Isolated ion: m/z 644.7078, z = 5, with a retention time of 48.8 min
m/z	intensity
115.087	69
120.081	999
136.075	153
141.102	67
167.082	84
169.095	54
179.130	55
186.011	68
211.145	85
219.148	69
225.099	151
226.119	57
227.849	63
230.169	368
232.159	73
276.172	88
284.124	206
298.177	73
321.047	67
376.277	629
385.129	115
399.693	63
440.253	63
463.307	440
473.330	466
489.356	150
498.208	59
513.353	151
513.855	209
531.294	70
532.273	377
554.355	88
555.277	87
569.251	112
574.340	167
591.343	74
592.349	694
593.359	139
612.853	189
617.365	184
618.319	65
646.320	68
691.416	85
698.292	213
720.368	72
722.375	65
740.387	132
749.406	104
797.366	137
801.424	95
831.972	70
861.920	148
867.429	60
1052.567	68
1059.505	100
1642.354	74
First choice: SHC[Carbamidomethyl]IAEVENDEM[Oxidation]PADLPSLAADFVESK[TMT6plex] - tentative, 55% / SHC[Carbamidomethyl]IAEVENDEMPADLP[Oxidation]SLAADFVESK[TMT6plex] - speculative, 15% / SHC[Carbamidomethyl]IAEVENDEMP[Oxidation]ADLPSLAADFVESK[TMT6plex] - speculative, 15%
Localization is not certain.
Protein: Albumin (ALB, P02768); Location: 311-337; Species: Homo sapiens; Observed mass: 3218.503 Da
Ions assigned (first sequence): imm F (120.081) | internal-PA-CO (141.102) | internal-PA (169.095) | internal-LP (211.145) | b(2)+ (225.099) | intact tag (230.169) | y(2)++ (232.159) | internal-PAD (284.124) | internal-LPS (298.177) | y(1)+ (376.277) | b(3)+ (385.129) | internal-PSLAA (440.253) | y(2)+ (463.307) | b(4)+ (498.208) | internal-PSLAAD (555.277) | b(5)+ (569.251) | y(3)-H2O+ (574.340) | y(3)+ (592.349) | y(4)+ (691.416) | b(6)+ (698.292) | b(7)+ (797.366)

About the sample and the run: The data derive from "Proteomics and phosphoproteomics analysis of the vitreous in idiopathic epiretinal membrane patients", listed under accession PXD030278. The sample was obtained from Homo sapiens. Vitreous lysed with protease and phosphatase inhibitors, acetone-precipitated, trypsin-digested, TMT-labelled, high-pH RP fractionated into 9 fractions, IMAC phosphopeptide enrichment; nanoLC-MS/MS on Orbitrap Exploris 480 with FAIMS, DDA HCD. Sample details: material: vitreous humor. Digestion: trypsin. Precursors were fragmented using HCD; instrument: Orbitrap Exploris 480.